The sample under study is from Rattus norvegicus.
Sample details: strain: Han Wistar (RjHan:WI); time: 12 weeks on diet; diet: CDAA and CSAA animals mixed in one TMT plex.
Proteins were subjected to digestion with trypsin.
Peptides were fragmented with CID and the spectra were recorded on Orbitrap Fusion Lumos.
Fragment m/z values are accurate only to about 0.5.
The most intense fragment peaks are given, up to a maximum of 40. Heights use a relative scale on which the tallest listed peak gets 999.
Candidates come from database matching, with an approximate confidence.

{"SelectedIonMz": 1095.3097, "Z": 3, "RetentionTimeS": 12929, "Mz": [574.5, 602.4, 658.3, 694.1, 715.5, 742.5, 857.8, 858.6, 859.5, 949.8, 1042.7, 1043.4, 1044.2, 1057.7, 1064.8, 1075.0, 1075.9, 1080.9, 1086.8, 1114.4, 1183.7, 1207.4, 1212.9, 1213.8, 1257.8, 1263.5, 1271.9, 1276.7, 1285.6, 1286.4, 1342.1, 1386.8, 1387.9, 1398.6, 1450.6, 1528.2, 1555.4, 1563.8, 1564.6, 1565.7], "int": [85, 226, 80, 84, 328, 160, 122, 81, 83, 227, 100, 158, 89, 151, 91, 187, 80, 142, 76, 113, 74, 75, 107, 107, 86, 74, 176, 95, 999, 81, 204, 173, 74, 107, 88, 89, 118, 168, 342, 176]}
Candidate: [TMT6plex]-GTTLIPNLSSVLK[TMT6plex]DETVWEK[TMT6plex]PLR [0.99]
Mods: a TMT 6/10/11-plex tag on the N-terminus, a TMT 6/10/11-plex tag on K13 and a TMT 6/10/11-plex tag on K20
Error: -2.7 ppm
Bond coverage: 12 of 22
Residues the ladder does not order: G1-T3, P6-V11, L12-D14, P21-L22
Fragment matches: 742.5 = y4, 1057.7 = y6, 1257.8 = y8, 1386.8 = y9, 694.1 = y9 2+, 658.3 = y12 3+, 1285.6 = y18 2+, 1342.1 = y19 2+, 1398.6 = y20 2+, 602.4 = b4, 715.5 = b5, 949.8 = b14 2+, 1064.8 = b16 2+, 1207.4 = b18 2+, 1271.9 = b19 2+, 1450.6 = b20 2+, 1555.4 = b22 2+, 1114.4 = b17 2+ or y15-H2O 2+, 1387.9 = y9 iso1